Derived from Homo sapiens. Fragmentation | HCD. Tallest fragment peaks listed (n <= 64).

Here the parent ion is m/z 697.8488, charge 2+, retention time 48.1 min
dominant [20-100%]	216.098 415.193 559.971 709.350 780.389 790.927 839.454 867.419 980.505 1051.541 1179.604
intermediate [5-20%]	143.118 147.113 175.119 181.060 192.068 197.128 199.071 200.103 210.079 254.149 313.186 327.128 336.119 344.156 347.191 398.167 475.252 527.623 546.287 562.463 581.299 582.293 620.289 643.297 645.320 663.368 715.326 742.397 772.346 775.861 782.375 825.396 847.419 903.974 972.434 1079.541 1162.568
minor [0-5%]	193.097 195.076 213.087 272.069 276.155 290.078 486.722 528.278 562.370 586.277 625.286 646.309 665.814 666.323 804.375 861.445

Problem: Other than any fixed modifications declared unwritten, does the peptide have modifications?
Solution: Negative.

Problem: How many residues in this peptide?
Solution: Its length is 13 residues.

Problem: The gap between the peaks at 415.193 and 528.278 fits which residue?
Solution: The gap is 113.085, which matches leucine or isoleucine (L/I), residue mass 113.084.

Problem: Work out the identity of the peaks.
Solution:
147.11	y(1)
276.16	y(2)
347.19	y(3)
475.25	y(4)
546.29	y(5)
709.35	y(6)
780.39	y(7)
867.42	y(8)
980.51	y(9)
1051.54	y(10)
1179.60	y(11)
216.10	b(2)
344.16	b(3)
415.19	b(4)
528.28	b(5)
1162.57	y(11)-NH3
581.30	y(11)-H2O++
199.07	b(2)-NH3
327.13	b(3)-NH3
398.17	b(4)-NH3
200.10	QA internal
313.19	QAL internal

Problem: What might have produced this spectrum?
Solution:
1. SQQALSAYAQAEK: 99%

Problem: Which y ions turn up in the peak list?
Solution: y1, y2, y3, y4, y5, y6, y7, y8, y9, y10 and y11.